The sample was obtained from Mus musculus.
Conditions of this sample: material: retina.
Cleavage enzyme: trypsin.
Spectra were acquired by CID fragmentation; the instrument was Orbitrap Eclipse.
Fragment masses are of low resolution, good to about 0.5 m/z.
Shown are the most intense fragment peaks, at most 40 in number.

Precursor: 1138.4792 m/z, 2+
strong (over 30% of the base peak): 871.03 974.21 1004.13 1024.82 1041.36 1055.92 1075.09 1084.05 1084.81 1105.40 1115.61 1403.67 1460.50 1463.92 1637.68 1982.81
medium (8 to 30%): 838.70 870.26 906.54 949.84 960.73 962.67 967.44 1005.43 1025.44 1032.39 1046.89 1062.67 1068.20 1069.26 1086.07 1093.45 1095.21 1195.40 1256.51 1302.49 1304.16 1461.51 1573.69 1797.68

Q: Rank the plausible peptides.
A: {"VEC(cam)GAWIGYEHTSFC(cam)GQQF": "99%"}

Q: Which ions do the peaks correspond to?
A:
974.21 y_8
1460.50 y_12
1573.69 y_13
1024.82 y_17^2
1302.49 b_11
1637.68 b_14
1797.68 b_15
1982.81 b_17
1055.92 b_18^2
1093.45 y_9-H2O
1403.67 y_11 or b_12
1461.51 y_12+i

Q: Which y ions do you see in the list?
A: y8, y12, y13 and y17.